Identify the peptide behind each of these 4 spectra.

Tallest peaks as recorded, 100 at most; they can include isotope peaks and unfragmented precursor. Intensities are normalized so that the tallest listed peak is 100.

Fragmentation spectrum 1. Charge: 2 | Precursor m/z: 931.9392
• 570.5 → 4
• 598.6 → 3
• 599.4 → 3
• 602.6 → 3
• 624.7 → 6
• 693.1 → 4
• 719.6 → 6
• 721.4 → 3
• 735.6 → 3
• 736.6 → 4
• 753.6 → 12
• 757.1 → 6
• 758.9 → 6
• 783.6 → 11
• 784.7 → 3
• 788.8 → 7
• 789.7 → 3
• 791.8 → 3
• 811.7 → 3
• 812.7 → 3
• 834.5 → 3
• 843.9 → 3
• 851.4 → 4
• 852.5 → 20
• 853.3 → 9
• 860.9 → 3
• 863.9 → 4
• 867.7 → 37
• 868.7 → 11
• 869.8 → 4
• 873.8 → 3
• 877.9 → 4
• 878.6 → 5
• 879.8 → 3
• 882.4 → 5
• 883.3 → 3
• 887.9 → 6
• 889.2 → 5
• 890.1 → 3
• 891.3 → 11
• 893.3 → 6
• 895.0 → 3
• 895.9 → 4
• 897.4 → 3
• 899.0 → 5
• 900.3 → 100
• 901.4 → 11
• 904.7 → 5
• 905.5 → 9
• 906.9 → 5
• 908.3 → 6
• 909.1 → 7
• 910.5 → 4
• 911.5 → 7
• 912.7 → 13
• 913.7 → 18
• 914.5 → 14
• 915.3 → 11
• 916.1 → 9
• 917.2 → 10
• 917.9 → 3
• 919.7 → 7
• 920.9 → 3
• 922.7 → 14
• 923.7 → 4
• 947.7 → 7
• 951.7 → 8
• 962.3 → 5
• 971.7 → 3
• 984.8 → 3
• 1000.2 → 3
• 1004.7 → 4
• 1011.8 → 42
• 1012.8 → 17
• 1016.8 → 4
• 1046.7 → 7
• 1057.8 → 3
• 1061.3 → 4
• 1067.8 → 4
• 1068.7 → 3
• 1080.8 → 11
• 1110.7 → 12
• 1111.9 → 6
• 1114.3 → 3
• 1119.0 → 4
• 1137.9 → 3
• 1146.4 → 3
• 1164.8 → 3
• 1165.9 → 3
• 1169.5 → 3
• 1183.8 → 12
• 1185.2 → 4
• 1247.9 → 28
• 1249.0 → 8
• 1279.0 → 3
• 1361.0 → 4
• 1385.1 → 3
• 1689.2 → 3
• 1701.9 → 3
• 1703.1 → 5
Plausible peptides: {"SAENTLHVVEGM[Oxidation]QFER": "99%"}
Cleavages seen: 7 of 15
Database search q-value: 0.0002
Order taken from the database: S1-T5, M12-R16
Marked peaks: y8 = 1011.8, y10 = 1247.9, b8 = 852.5, y8 13C = 1012.8, y7 = 912.7, y9 = 1110.7, b7 = 753.6, y6 = 783.6, b10 = 1080.8, b9 = 951.7, y10 13C = 1249.0, b7-NH3 = 736.6, y11 = 1361.0, b6-NH3 = 599.4, y6 13C = 784.7, b7-H2O = 735.6, b6-H2O = 598.6, b11 = 1137.9

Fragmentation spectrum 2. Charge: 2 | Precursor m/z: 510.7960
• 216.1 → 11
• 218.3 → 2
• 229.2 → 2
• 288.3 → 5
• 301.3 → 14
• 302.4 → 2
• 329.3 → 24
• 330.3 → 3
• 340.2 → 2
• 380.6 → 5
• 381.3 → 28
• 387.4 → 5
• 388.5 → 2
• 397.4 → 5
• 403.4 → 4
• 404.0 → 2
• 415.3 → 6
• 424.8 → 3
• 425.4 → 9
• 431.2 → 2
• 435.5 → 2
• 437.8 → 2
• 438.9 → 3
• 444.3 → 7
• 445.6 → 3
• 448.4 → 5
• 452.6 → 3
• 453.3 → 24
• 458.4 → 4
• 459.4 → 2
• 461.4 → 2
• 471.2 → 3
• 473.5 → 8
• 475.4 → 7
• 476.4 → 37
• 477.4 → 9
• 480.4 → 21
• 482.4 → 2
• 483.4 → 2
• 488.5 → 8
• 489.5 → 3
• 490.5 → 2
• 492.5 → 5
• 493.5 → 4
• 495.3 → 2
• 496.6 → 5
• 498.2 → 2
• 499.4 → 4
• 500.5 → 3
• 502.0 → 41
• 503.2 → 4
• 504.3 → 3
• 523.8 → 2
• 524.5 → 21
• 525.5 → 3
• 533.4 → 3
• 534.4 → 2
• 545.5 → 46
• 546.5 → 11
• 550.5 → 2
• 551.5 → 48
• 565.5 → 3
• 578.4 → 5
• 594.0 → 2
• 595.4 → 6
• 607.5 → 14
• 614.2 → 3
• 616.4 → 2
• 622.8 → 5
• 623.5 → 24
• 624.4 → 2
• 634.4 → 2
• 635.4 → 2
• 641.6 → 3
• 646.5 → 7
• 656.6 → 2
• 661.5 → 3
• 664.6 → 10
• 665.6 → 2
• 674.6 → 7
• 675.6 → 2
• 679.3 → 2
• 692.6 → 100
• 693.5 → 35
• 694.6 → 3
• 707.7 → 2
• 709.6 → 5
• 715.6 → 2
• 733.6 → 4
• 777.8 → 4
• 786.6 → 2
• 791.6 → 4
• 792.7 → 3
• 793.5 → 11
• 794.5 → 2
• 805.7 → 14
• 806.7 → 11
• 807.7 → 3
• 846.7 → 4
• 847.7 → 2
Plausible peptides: {"SGAIFGTVLR": "99%"}
Cleavages seen: 7 of 9
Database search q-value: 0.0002
Order taken from the database: S1-A3
Marked peaks: y6 = 692.6, y5 = 545.5, p-H2O(2+) = 502.0, b5 = 476.4, y6 13C = 693.5, b4 = 329.3, y7 = 805.7, a4 = 301.3, b3 = 216.1, y5 13C = 546.5, b5 13C = 477.4, y4 = 488.5, y2 = 288.3, y3 = 387.4, b9 = 846.7, b8 = 733.6, y4 13C = 489.5, b6 = 533.4, b9 13C = 847.7, b8-H2O = 715.6, b7 = 634.4

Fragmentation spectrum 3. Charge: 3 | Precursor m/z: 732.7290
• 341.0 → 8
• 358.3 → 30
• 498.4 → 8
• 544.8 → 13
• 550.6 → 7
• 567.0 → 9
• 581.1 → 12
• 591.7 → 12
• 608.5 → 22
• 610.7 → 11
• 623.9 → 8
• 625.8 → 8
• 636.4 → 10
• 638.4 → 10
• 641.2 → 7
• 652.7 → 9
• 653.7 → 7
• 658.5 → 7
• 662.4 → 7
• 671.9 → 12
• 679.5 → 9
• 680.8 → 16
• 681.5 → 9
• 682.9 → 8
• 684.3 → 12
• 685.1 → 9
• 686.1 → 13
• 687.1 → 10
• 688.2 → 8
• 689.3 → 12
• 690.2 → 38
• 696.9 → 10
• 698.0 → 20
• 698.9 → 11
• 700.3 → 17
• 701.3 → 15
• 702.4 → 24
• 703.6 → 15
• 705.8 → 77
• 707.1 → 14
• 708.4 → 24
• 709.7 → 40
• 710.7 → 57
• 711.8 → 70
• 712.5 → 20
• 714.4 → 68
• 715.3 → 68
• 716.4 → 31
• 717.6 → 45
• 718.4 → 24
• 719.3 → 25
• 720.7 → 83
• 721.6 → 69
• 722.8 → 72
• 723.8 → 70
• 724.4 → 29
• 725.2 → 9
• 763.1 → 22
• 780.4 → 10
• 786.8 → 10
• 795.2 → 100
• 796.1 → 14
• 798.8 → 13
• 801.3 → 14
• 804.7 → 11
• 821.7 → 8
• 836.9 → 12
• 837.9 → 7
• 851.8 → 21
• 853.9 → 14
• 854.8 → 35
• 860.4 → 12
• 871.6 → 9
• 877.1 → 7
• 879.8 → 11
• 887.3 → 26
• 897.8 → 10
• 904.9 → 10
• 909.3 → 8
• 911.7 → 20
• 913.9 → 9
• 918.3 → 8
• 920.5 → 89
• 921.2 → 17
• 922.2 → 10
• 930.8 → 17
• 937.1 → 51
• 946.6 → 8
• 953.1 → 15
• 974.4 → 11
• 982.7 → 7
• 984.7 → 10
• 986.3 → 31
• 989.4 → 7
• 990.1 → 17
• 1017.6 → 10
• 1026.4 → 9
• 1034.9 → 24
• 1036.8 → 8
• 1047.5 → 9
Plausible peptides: {"KPVVAIPGM[Oxidation]NHAQVSHGVPNK": "90%"}
Cleavages seen: 4 of 20
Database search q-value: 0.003
Order taken from the database: V3-I6, P7-V18, P19-K21
Marked peaks: y15(2+) = 795.2, y20(3+) = 690.2, y19(2+) = 986.3, y3 = 358.3, b6 = 608.5

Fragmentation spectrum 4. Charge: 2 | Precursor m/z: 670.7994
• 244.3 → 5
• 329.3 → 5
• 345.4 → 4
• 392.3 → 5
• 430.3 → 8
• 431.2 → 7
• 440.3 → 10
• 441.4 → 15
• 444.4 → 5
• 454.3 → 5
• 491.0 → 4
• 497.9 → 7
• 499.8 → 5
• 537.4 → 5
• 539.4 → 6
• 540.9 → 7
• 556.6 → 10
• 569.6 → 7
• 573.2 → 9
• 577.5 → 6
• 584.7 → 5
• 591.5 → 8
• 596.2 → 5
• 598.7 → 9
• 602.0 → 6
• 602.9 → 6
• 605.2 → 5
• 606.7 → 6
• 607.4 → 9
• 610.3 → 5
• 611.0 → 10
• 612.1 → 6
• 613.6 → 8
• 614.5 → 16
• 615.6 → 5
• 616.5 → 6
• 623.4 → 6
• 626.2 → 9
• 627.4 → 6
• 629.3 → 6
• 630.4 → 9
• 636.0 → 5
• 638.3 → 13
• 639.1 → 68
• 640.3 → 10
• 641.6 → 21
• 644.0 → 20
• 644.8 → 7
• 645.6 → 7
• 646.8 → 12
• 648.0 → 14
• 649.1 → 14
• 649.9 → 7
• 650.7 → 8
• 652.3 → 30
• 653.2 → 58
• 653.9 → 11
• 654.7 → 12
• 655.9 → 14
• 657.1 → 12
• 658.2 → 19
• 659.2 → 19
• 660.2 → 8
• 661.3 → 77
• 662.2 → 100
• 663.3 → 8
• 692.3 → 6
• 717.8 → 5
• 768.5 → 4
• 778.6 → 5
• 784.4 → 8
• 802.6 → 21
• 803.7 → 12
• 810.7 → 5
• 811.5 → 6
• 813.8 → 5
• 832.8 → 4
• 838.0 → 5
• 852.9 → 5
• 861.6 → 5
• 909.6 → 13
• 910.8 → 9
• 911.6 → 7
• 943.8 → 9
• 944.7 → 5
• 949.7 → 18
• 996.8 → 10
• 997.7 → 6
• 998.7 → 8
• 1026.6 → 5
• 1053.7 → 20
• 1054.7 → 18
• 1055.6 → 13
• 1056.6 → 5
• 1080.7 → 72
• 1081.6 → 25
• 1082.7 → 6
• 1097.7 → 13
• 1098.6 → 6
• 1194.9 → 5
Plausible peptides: {"LM[Oxidation]MM[Oxidation]GTAEEAPK": "90%", "LMM[Oxidation]M[Oxidation]GTAEEAPK": "5%", "LM[Oxidation]M[Oxidation]MGTAEEAPK": "5%"}
The fragments leave the site open.
Cleavages seen: 9 of 11
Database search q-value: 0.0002
Order taken from the database: G5-A7
Marked peaks (best match): p-H2O(2+) = 662.2, y10 = 1080.7, y10 13C = 1081.6, y8 = 802.6, y9 = 949.7, y11(2+) = 614.5, b10 = 1097.7, y8 13C = 803.7, b10 13C = 1098.6, b4 = 539.4, y4 = 444.4, b9 = 1026.6, y2 = 244.3, b11 = 1194.9, b3 = 392.3, b7 = 768.5

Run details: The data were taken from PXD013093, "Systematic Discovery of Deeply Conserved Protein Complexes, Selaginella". Species of origin: Selaginella moellendorffii. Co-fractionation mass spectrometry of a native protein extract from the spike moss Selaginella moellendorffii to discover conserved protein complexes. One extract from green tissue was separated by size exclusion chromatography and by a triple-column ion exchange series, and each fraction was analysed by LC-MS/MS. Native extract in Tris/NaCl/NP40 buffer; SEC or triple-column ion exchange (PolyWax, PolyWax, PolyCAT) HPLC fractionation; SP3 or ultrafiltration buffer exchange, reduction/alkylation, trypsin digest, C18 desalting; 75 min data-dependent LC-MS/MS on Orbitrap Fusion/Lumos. Sample conditions: run type: fraction series; material: green tissue; extract: native protein extract, size exclusion chromatography; fraction: SEC fraction 23. Proteolytic enzyme: trypsin. Run on Orbitrap Fusion Lumos. MS2 resolution: low (0.5 m/z tolerance).